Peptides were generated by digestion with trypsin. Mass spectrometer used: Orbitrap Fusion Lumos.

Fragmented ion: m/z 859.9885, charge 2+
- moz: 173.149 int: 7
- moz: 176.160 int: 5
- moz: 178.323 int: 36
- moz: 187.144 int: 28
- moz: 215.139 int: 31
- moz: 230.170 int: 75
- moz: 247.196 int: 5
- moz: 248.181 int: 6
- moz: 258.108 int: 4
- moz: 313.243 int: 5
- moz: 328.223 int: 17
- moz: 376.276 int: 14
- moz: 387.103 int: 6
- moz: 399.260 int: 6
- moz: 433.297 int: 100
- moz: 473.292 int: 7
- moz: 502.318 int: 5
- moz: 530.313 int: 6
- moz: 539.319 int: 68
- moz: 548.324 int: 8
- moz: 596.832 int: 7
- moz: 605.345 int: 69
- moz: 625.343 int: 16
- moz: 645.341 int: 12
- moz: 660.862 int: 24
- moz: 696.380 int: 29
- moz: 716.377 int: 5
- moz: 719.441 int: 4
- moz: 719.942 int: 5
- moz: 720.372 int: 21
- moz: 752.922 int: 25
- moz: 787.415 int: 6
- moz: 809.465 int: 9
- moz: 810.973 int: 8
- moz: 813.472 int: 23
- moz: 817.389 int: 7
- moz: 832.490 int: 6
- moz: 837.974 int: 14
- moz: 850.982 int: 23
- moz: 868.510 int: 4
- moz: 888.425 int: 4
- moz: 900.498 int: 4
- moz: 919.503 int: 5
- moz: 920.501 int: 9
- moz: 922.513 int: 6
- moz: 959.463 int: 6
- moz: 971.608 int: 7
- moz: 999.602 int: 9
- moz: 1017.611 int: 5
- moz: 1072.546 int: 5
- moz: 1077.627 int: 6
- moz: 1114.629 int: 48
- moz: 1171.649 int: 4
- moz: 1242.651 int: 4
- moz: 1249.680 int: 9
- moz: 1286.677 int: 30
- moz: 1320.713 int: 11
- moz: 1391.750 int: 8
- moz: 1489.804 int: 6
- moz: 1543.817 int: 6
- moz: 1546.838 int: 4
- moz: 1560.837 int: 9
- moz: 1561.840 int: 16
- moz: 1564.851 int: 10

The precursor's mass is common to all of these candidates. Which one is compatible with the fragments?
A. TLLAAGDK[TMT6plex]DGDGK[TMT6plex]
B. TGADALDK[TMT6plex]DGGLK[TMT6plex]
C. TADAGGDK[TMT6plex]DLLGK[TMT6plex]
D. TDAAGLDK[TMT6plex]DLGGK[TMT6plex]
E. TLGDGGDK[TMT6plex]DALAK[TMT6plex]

A fits best.

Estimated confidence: 99%
Fragment matches:
187.144  a2+
215.139  b2+
230.170  whole tag
328.223  b3+
376.276  y1+
399.260  b4+
433.297  y2+
473.292  internal-DK[TMT6plex]
530.313  y3-H2O+
539.319  y6++
548.324  y3+
596.832  y7++
605.345  y4+
625.343  y8++
645.341  internal-GDK[TMT6plex]D
660.862  y9++
696.380  y10++
720.372  y5+
752.922  y11++
809.465  y12++
850.982  parent-H2O++
971.608  a8+
999.602  b8+
1077.627  y6+
1114.629  b9+
1171.649  b10+
1249.680  y8+
1286.677  b11+
1320.713  y9+
1391.750  y10+